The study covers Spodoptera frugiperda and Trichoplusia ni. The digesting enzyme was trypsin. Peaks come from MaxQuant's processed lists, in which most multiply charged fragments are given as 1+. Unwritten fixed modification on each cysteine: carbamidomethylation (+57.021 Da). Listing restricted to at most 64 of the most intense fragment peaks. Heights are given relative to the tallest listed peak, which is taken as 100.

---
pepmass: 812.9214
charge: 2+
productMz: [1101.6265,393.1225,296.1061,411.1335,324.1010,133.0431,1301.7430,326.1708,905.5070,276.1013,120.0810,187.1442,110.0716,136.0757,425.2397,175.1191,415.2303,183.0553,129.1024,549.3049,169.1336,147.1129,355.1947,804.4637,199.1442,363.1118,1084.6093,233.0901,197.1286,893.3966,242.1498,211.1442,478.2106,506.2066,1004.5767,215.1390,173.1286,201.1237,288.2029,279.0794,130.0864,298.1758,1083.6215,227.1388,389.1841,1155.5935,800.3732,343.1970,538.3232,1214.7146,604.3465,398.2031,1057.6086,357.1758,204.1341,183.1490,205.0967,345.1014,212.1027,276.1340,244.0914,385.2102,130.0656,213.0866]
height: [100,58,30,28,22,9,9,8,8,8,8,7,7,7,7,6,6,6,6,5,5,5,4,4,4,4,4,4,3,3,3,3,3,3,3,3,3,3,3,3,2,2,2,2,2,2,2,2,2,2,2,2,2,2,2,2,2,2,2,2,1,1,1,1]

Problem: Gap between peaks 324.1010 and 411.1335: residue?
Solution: Difference 87.0325, in line with serine (S) (residue mass 87.0320).

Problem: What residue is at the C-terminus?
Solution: R (arginine).

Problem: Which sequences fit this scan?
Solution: CYSIPVTSLTQLSR
Match confidence: 0.99

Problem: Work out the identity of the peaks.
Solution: 175.12 y1; 604.35 y5; 804.46 y7; 905.51 y8; 1004.58 y9; 1101.63 y10; 1214.71 y11; 1301.74 y12; 324.10 b2; 411.13 b3; 1083.62 y10-H2O; 1084.61 y10-NH3; 393.12 b3-H2O; 506.21 b4-H2O; 133.04 a1; 296.11 a2; 169.13 internal PV-CO; 173.13 internal SI-CO; 183.15 internal IP-CO; 187.14 internal LT-CO; 197.13 internal PV; 201.12 internal SI; 211.14 internal IP; 215.14 internal LT; 242.15 internal QL; 298.18 internal SIP; 343.20 internal LTQ; 385.21 internal PVTS; 136.08 imm(Y)

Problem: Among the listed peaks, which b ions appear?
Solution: b2 and b3.

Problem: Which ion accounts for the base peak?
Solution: You are looking at y10 at m/z 1101.6265, which corresponds to the last 10 residues (PVTSLTQLSR), charge 1+.